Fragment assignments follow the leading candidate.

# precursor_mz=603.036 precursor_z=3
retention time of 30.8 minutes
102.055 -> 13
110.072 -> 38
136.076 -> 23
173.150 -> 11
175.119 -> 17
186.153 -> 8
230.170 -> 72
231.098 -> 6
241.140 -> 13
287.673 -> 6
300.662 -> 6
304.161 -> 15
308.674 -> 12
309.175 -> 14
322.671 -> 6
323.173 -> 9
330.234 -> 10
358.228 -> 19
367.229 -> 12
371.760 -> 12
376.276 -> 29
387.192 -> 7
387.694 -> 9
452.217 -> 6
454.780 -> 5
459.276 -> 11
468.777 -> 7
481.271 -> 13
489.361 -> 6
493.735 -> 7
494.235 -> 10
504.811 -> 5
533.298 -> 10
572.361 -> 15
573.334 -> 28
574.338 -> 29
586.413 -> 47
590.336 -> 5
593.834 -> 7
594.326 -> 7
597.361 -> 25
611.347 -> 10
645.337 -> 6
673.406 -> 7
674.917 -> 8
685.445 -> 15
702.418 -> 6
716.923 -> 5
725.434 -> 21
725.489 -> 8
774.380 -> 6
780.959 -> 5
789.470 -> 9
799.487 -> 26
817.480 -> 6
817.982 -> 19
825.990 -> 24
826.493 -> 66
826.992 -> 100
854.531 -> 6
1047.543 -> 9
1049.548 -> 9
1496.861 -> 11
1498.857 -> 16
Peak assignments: y1 (376.276); y2 (489.361); y3 (586.413); y4(2+) (371.760); y6(2+) (504.811); y9(2+) (674.917); y10(2+) (725.434); b1 (358.228); b2 (459.276); b3 (572.361); b4 (685.445); b5 (799.487); b6(2+) (468.777); b7(2+) (533.298); b8(2+) (611.347); y4-NH3 (725.489); y5-NH3 (854.531); y10-NH3(2+) (716.923); a1 (330.234); precursor-NH3(3+) (597.361); LNHE internal (494.235); E immonium (102.055); H immonium (110.072); whole tag (230.170)
First choice: [TMT6plex]-QTLLNHERPIK[TMT6plex] [secure]
PTMs: a TMT 6/10/11-plex tag on the N-terminus and a TMT 6/10/11-plex tag on K11
Calculated monoisotopic mass: 1806.0881 Da
Share of listed intensity explained: 43%
Backbone bonds with an ion: 10 of 10
Residues whose order the peaks leave open: none

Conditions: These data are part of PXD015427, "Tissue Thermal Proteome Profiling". Taxon: Rattus norvegicus. Thermal proteome profiling is applied to tissues from animals dosed with the histone deacetylase inhibitor panobinostat, and to whole blood, to map proteome-wide thermal stability and organ-specific target and off-target engagement. Samples heated across a temperature range are multiplexed with TMT10 labels, so each run holds several temperature points. Heated tissue or blood lysates processed with modified SP3, trypsin digestion, TMT10 labelling; shotgun LC-MS/MS on Q Exactive and Orbitrap Fusion Lumos. Proteolytic enzyme: trypsin. Acquired with HCD fragmentation.